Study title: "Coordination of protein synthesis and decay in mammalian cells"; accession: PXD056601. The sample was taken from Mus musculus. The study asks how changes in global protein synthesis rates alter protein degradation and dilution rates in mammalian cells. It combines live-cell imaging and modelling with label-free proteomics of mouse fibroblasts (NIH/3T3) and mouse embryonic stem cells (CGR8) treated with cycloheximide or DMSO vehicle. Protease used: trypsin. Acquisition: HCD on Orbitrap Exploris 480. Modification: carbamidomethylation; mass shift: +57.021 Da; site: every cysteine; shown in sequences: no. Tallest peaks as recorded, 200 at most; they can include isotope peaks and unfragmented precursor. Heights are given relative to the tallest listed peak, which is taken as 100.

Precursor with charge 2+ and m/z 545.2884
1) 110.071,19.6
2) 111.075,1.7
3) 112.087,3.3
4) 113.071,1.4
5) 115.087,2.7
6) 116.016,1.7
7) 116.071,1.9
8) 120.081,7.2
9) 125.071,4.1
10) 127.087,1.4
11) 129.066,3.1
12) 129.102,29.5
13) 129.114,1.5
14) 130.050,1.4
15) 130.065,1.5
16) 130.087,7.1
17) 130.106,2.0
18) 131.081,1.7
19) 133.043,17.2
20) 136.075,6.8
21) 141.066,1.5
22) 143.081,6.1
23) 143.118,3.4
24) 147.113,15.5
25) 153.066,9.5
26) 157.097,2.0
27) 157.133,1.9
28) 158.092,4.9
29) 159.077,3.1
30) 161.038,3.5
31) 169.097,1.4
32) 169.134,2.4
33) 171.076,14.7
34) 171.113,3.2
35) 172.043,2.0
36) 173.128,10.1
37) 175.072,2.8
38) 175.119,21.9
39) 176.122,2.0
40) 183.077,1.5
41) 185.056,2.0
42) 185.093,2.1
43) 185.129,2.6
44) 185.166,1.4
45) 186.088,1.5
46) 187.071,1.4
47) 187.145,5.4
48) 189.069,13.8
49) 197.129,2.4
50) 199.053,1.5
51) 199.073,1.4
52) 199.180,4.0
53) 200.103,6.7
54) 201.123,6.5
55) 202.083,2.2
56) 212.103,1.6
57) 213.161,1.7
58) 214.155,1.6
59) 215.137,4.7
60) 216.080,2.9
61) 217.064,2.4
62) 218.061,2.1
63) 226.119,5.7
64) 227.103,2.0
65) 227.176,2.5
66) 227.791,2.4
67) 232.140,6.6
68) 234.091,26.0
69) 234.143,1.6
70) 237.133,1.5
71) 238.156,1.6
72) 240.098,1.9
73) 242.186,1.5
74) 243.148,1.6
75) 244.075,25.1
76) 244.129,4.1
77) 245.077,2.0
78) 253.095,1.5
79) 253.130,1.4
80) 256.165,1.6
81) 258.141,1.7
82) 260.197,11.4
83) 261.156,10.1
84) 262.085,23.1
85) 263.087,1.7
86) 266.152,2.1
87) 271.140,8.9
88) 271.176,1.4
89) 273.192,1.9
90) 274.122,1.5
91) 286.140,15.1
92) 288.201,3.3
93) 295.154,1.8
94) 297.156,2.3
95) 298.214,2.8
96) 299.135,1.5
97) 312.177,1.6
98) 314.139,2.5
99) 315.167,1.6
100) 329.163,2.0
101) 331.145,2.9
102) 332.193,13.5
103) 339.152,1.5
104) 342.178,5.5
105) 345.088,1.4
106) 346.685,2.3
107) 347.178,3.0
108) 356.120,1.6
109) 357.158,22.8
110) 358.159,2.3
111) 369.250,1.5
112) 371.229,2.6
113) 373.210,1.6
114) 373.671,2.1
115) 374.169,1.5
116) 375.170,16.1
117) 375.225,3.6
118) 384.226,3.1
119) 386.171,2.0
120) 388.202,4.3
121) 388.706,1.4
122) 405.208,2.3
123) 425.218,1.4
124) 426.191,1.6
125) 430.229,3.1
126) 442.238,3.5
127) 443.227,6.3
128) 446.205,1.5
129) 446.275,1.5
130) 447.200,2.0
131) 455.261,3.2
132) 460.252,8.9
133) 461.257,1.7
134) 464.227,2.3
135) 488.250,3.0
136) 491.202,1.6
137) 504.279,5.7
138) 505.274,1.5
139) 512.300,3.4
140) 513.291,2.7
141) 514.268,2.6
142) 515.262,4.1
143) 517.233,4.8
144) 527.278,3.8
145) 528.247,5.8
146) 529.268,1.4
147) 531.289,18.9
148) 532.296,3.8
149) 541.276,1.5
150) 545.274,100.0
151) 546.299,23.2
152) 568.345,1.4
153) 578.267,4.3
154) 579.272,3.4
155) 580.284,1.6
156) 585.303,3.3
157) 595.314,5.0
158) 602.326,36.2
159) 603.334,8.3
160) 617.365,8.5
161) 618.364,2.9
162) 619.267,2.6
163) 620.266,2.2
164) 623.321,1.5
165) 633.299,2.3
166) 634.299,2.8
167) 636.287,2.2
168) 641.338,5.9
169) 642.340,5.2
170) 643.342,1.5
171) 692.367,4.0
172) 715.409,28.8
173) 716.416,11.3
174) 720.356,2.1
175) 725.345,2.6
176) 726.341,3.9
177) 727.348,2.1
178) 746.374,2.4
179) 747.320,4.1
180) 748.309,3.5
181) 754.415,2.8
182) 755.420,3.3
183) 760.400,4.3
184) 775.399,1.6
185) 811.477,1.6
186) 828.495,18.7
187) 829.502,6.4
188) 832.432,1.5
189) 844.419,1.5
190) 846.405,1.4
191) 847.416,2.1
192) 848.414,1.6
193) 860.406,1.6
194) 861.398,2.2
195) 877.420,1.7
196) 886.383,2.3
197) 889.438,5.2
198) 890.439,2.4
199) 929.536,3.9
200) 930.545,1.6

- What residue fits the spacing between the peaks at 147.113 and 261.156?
  The gap is 114.043, which matches asparagine (N), residue mass 114.043.

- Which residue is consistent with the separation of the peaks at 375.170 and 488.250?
  The step is 113.080; leucine or isoleucine (L/I) has residue mass 113.084 and matches it.

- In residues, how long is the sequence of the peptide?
  10 residues.

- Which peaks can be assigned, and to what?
  115.087 = int. AA-28, 129.102 = y1-18, 130.087 = y1-17, 133.043 = a1, 143.081 = int. AA, 147.113 = y1, 157.133 = int. LA-28, 158.092 = int. AN-28, 185.129 = int. LA, 186.088 = int. AN, 187.145 = int. TL-28, 197.129 = int. TL-18, 199.180 = int. LL-28, 200.103 = int. AQ, 215.137 = int. TL, 227.176 = int. LL, 234.091 = a2, 244.075 = b2-18, 244.129 = y2-17, 245.077 = b2-18 iso1, 256.165 = int. LAA, 261.156 = y2, 262.085 = b2, 263.087 = b2 iso1, 271.140 = int. AAQ, 298.214 = int. LLA, 315.167 = y3-17, 332.193 = y3, 342.178 = int. AAQA, 347.178 = a3, 357.158 = b3-18, 358.159 = b3-18 iso1, 369.250 = int. LLAA, 375.170 = b3, 384.226 = int. LAAQ, 442.238 = y4-18, 443.227 = y4-17, 460.252 = y4, 461.257 = y4 iso1, 488.250 = b4, 531.289 = y5, 532.296 = y5 iso1, 541.276 = b5-18, 585.303 = y6-17, 602.326 = y6, 603.334 = y6 iso1, 715.409 = y7, 716.416 = y7 iso1, 828.495 = y8, 829.502 = y8 iso1, 929.536 = y9, 930.545 = y9 iso1

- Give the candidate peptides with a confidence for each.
  CTLLAAQANK
Probability: 99%

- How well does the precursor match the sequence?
  Error in ppm: -2.4 (calculated m/z 545.2897).

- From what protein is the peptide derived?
  Rabankyrin-5 (Ankfy1, Q810B6), residues 34 to 43.